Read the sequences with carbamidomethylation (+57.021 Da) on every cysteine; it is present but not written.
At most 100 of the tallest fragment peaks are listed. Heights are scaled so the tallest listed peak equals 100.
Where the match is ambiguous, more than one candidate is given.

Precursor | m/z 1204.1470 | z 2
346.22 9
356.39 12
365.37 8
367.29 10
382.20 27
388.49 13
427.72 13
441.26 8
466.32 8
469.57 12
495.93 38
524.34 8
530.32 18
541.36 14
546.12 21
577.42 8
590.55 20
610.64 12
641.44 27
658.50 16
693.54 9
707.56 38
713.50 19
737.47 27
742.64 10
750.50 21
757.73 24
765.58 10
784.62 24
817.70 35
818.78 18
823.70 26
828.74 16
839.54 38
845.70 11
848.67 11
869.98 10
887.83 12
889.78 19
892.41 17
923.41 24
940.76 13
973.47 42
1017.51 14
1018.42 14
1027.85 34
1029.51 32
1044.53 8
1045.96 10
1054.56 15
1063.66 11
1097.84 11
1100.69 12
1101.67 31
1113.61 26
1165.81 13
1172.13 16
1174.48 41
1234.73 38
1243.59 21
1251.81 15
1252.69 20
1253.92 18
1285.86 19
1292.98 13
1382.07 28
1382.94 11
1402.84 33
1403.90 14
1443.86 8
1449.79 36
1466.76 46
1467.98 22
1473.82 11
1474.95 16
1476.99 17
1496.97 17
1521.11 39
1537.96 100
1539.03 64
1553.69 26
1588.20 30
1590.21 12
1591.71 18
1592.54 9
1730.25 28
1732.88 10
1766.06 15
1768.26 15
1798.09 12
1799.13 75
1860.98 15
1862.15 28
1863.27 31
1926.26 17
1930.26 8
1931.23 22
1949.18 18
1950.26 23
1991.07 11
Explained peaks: 817.70 (y8); 1017.51 (y10); 1251.81 (y12); 1466.76 (y14); 1537.96 (y15); 1860.98 (y18); 346.22 (b3); 940.76 (b9); 1027.85 (b10); 1476.99 (b14); 742.64 (y7-H2O); 1930.26 (y19-H2O); 1931.23 (y19-NH3); 441.26 (b4-H2O); 818.78 (y8 isotope); 1539.03 (y15 isotope)
Shortlist: {"TPFISPLLASQSM[+15.9949]SIGTQIGTLK at M+1": "good"}
Modified residues: oxidation on M13 | Share of listed intensity explained: 20% | Precursor neutral mass: 2406.279 Da (M+1 peak)

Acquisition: Sample from Sus scrofa domesticus. Sample conditions: strain: Pietrain; material: epididymal spermatozoa; health: mature fertile; fraction: gel band 15; extract: SDS extraction, SDS-PAGE in-gel tryptic digest. The protease here was trypsin. Instrument = LTQ Orbitrap Velos; fragmentation = CID. Fragment m/z values are accurate only to about 0.5.